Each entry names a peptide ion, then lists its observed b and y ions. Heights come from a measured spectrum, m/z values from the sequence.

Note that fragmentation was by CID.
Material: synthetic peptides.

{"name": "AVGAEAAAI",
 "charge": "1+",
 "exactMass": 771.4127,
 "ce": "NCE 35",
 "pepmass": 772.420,
 "mzs": [228.134, 274.176, 299.171, 345.213, 428.214, 474.256, 499.251, 545.293, 570.288, 602.314, 641.325, 701.383],
 "intensities": [1, 1, 1, 1, 6, 2, 16, 1, 63, 5, 100, 1],
 "annotation": ["b3+", "y3+", "b4+", "y4+", "b5+", "y5+", "b6+", "y6+", "b7+", "y7+", "b8+", "y8+"]}

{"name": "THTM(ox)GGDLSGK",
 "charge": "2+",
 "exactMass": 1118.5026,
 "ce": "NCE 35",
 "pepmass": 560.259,
 "mzs": [204.134, 239.114, 260.142, 288.653, 291.166, 340.162, 404.250, 415.179, 441.205, 487.197, 487.206, 509.735, 519.277, 576.299, 601.240, 633.320, 716.267, 780.356, 829.351, 881.403, 973.404],
 "intensities": [2, 64, 2, 1, 6, 6, 40, 2, 1, 9, 9, 28, 84, 2, 2, 11, 30, 31, 9, 100, 7],
 "annotation": ["y2+", "b2+", "y5++", "y6++", "y3+", "b3+", "y4+", "b8++", "y9++", "b4+", "b10++", "y10++", "y5+", "y6+", "b6+", "y7+", "b7+", "y8+", "b8+", "y9+", "b10+"]}

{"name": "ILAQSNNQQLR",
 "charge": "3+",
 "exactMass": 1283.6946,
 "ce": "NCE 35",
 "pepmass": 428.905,
 "mzs": [144.605, 175.119, 208.634, 227.175, 288.203, 298.213, 430.223, 494.252, 513.303, 529.771, 544.320, 586.313, 627.346, 658.363, 741.389, 772.406, 869.448, 1058.534],
 "intensities": [1, 6, 1, 19, 4, 39, 1, 2, 11, 100, 4, 21, 3, 14, 1, 2, 1, 1],
 "annotation": ["y2++", "y1+", "y3++", "b2+", "y2+", "b3+", "y7++", "y8++", "b5+", "y9++", "y4+", "y10++", "b6+", "y5+", "b7+", "y6+", "b8+", "y9+"]}

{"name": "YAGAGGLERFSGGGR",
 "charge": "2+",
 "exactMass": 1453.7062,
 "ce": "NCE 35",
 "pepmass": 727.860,
 "mzs": [232.140, 235.108, 289.162, 292.129, 346.183, 363.166, 368.696, 420.188, 433.215, 433.217, 438.222, 477.209, 489.759, 518.270, 546.781, 555.272, 580.284, 582.299, 590.293, 610.810, 612.294, 646.329, 719.336, 736.385, 865.427, 875.437, 978.512, 1022.505, 1035.533, 1092.554, 1109.537, 1163.592, 1166.559, 1220.613, 1223.580, 1280.602, 1291.650],
 "intensities": [1, 8, 2, 13, 10, 3, 22, 2, 17, 17, 1, 2, 4, 7, 9, 3, 49, 12, 7, 30, 7, 15, 100, 13, 3, 18, 3, 8, 2, 5, 10, 1, 5, 1, 3, 20, 1],
 "annotation": ["y2+", "b2+", "y3+", "b3+", "y4+", "b4+", "y7++", "b5+", "y5+", "y8++", "b9++", "b6+", "y9++", "y10++", "y11++", "b11++", "y6+", "y12++", "b7+", "y13++", "b13++", "y14++", "b8+", "y7+", "y8+", "b9+", "y9+", "b10+", "y10+", "y11+", "b11+", "y12+", "b12+", "y13+", "b13+", "b14+", "y14+"]}

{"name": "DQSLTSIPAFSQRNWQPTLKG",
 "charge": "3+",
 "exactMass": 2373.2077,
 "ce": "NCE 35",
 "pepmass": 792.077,
 "mzs": [244.093, 258.163, 317.218, 322.192, 331.125, 415.232, 418.266, 444.209, 472.253, 515.319, 545.257, 550.304, 614.333, 632.289, 643.377, 657.849, 716.365, 731.383, 745.373, 766.902, 773.386, 815.428, 829.457, 842.425, 866.426, 871.970, 913.463, 915.487, 930.455, 943.500, 966.010, 1022.552, 1029.506, 1060.531, 1066.068, 1086.048, 1099.601, 1147.563, 1227.659, 1275.622],
 "intensities": [4, 1, 1, 1, 2, 1, 1, 3, 1, 2, 3, 1, 3, 2, 1, 4, 7, 2, 7, 4, 5, 50, 1, 1, 1, 14, 1, 41, 2, 2, 100, 32, 1, 1, 86, 2, 1, 1, 1, 1],
 "annotation": ["b2+", "y5++", "y3+", "y6++", "b3+", "y7++", "y4+", "b4+", "y8++", "y5+", "b5+", "y9++", "y10++", "b6+", "y6+", "y11++", "b13++", "y12++", "b7+", "y13++", "b14++", "y14++", "y7+", "b8+", "b15++", "y15++", "b9+", "y16++", "b16++", "y8+", "y17++", "y18++", "b18++", "b10+", "y19++", "b19++", "y9+", "b11+", "y10+", "b12+"]}

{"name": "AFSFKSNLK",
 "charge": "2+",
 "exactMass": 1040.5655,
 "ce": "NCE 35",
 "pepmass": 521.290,
 "mzs": [147.113, 219.113, 231.140, 260.197, 295.187, 306.145, 368.721, 374.240, 391.695, 412.237, 448.237, 453.213, 461.272, 485.771, 581.308, 589.367, 668.340, 736.435, 782.383, 823.467, 895.467, 970.536],
 "intensities": [1, 19, 1, 3, 1, 10, 4, 2, 1, 100, 1, 2, 34, 33, 2, 24, 2, 29, 4, 88, 19, 1],
 "annotation": ["y1+", "b2+", "y4++", "y2+", "y5++", "b3+", "y6++", "y3+", "b7++", "y7++", "b8++", "b4+", "y4+", "y8++", "b5+", "y5+", "b6+", "y6+", "b7+", "y7+", "b8+", "y8+"]}

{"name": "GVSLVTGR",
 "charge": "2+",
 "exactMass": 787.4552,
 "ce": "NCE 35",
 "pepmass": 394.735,
 "mzs": [157.097, 175.119, 232.140, 244.129, 273.174, 316.690, 333.188, 357.213, 366.224, 432.257, 456.282, 545.341, 557.329, 614.351, 632.373, 731.441],
 "intensities": [26, 1, 26, 13, 1, 38, 54, 35, 6, 89, 44, 24, 22, 2, 100, 1],
 "annotation": ["b2+", "y1+", "y2+", "b3+", "y5++", "y6++", "y3+", "b4+", "y7++", "y4+", "b5+", "y5+", "b6+", "b7+", "y6+", "y7+"]}

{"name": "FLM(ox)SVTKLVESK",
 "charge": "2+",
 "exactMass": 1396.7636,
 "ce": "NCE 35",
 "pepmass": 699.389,
 "mzs": [234.145, 261.160, 352.221, 363.187, 402.745, 408.195, 412.223, 452.279, 462.256, 495.227, 518.299, 569.313, 575.340, 582.820, 594.296, 625.855, 703.435, 804.483, 823.438, 903.551, 936.522, 990.583, 1035.591, 1137.618, 1164.633, 1251.665],
 "intensities": [41, 12, 7, 15, 1, 15, 7, 4, 20, 41, 5, 100, 30, 12, 29, 22, 1, 66, 8, 17, 21, 50, 31, 28, 72, 22],
 "annotation": ["y2+", "b2+", "y6++", "y3+", "y7++", "b3+", "b7++", "y8++", "y4+", "b4+", "b9++", "y10++", "y5+", "b10++", "b5+", "y11++", "y6+", "y7+", "b7+", "y8+", "b8+", "y9+", "b9+", "y10+", "b10+", "b11+"]}

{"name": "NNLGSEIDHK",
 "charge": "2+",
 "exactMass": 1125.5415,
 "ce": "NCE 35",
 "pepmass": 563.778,
 "mzs": [229.093, 284.172, 342.177, 364.682, 393.193, 399.199, 449.735, 486.231, 490.725, 506.757, 512.283, 615.273, 641.325, 728.357, 785.379, 843.384, 898.463, 980.443, 1012.506],
 "intensities": [29, 11, 31, 1, 1, 10, 7, 1, 1, 12, 14, 3, 6, 14, 100, 8, 37, 6, 1],
 "annotation": ["b2+", "y2+", "b3+", "y6++", "y7++", "y3+", "y8++", "b5+", "b9++", "y9++", "y4+", "b6+", "y5+", "y6+", "y7+", "b8+", "y8+", "b9+", "y9+"]}

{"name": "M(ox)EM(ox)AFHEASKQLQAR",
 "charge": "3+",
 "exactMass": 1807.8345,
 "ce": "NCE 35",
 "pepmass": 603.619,
 "mzs": [175.119, 244.153, 246.156, 277.085, 308.182, 372.230, 374.215, 390.146, 415.746, 424.121, 451.264, 454.667, 487.299, 490.186, 495.158, 515.786, 533.702, 584.315, 597.750, 615.357, 642.226, 657.849, 661.779, 693.368, 743.452, 766.886, 782.350, 817.869, 830.484, 831.407, 901.521, 908.328, 979.365, 1030.564, 1066.397, 1167.623, 1194.492],
 "intensities": [2, 1, 4, 9, 3, 6, 14, 3, 6, 8, 26, 5, 26, 10, 22, 13, 4, 41, 46, 40, 4, 37, 13, 77, 5, 100, 4, 5, 8, 29, 5, 6, 5, 2, 5, 1, 2],
 "annotation": ["y1+", "y4++", "y2+", "b2+", "y5++", "y6++", "y3+", "b6++", "y7++", "b3+", "y8++", "b7++", "y4+", "b8++", "b4+", "y9++", "b9++", "y10++", "b10++", "y5+", "b5+", "y11++", "b11++", "y12++", "y6+", "y13++", "b13++", "b14++", "y7+", "y14++", "y8+", "b7+", "b8+", "y9+", "b9+", "y10+", "b10+"]}

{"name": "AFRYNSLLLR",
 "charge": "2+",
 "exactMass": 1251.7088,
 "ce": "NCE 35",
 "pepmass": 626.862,
 "mzs": [175.119, 219.113, 288.203, 301.205, 358.227, 370.180, 375.214, 401.287, 439.758, 483.264, 514.371, 517.809, 538.277, 539.806, 591.343, 601.403, 652.320, 715.446, 739.352, 852.436, 878.509, 965.520, 1034.611, 1078.604],
 "intensities": [2, 6, 10, 1, 10, 1, 22, 12, 1, 1, 11, 10, 5, 2, 7, 21, 8, 39, 10, 36, 100, 68, 1, 72],
 "annotation": ["y1+", "b2+", "y2+", "y5++", "y6++", "b6++", "b3+", "y3+", "y7++", "b8++", "y4+", "y8++", "b4+", "b9++", "y9++", "y5+", "b5+", "y6+", "b6+", "b7+", "y7+", "b8+", "y8+", "b9+"]}

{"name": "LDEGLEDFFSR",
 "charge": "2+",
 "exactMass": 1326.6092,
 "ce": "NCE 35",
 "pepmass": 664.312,
 "mzs": [229.118, 262.151, 336.161, 358.161, 409.219, 415.182, 457.224, 485.735, 528.266, 550.256, 556.288, 607.770, 657.309, 671.315, 772.336, 800.357, 913.441, 919.404, 970.463, 1066.473, 1099.505, 1153.505, 1214.532],
 "intensities": [8, 14, 1, 12, 22, 12, 3, 1, 23, 23, 39, 19, 7, 34, 14, 100, 19, 7, 60, 9, 15, 5, 10],
 "annotation": ["b2+", "y2+", "y5++", "b3+", "y3+", "b4+", "y7++", "y8++", "b5+", "y9++", "y4+", "y10++", "b6+", "y5+", "b7+", "y6+", "y7+", "b8+", "y8+", "b9+", "y9+", "b10+", "y10+"]}